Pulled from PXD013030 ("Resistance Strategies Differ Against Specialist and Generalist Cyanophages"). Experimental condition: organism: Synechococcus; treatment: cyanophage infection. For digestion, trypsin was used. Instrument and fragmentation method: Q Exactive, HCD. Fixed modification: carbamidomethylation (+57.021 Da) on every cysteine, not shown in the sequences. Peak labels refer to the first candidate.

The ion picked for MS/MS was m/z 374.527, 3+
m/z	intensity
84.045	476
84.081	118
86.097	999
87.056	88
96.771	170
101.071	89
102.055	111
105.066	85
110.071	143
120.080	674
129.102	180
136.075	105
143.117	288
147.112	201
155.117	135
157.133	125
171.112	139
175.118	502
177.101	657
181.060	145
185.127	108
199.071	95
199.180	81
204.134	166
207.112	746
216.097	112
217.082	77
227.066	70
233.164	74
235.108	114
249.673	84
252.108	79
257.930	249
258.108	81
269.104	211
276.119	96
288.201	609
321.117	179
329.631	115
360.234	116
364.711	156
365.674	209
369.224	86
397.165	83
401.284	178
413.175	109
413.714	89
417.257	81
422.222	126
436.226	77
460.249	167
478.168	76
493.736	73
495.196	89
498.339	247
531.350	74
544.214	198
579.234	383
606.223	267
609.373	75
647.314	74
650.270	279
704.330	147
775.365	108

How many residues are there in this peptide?
Residues: 9.

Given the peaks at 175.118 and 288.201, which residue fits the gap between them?
Taking the difference yields 113.083, in agreement with leucine or isoleucine (L/I), residue mass 113.084.

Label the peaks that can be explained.
y1 +R at 175.118, y2 +L at 288.201, y3 +L at 401.284, y4 +P at 498.339, y4++ at 249.673, y5-NH3 at 609.373, b2-H2O at 227.066, b4-H2O at 478.168, b5-H2O at 606.223, a1 at 102.055, a2 at 217.082, int(DNHQ) at 495.196, imm(E-H2O) at 84.045, imm(L/I) at 86.097, imm(N) at 87.056, imm(Q) at 101.071, imm(H) at 110.071

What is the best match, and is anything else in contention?
EDNHQPLLR
Estimated confidence: confident
Alternatives: none found

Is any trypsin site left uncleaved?
No missed cleavages.